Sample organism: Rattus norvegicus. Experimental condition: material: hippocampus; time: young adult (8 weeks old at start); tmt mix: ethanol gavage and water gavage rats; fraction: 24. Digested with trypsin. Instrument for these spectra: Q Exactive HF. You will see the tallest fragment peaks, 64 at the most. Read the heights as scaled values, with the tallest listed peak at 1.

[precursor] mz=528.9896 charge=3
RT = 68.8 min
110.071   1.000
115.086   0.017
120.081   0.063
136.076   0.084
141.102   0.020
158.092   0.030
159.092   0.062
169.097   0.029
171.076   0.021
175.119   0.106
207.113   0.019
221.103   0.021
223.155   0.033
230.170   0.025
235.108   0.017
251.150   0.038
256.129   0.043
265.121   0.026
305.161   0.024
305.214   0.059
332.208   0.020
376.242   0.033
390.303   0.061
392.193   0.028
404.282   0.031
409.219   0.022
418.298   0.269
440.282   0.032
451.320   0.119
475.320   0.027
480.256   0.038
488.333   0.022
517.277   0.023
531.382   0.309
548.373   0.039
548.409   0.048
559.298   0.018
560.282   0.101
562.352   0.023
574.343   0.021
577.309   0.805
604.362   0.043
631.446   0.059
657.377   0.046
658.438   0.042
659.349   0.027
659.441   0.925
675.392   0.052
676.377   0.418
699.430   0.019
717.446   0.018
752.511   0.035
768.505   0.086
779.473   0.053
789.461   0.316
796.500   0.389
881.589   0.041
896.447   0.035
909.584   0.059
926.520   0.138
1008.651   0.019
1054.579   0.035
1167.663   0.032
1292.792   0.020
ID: [TMTpro]-IIQHLVPASFR
How sure: very strong, 99%
Next best: none
Bonds covered: 9 of 10
Fragment matches:
110.07  immonium H
120.08  immonium F
141.10  internal-PA-CO
158.09  y1-NH3
169.10  internal-PA
175.12  y1
207.11  internal-SF-CO
223.16  internal-HL-CO
235.11  internal-SF
251.15  internal-HL
256.13  internal-PAS
305.16  y2-NH3
305.21  tag ion
390.30  a1
392.19  y3-NH3
409.22  y3
418.30  b1
480.26  y4
531.38  b2
559.30  y5-H2O
560.28  y5-NH3
577.31  y5
631.45  a3
659.35  y6-NH3
659.44  b3
676.38  y6
768.51  a4
779.47  b4-NH3
789.46  y7
796.50  b4
881.59  a5
909.58  b5
926.52  y8
1008.65  b6
1054.58  y9
1167.66  y10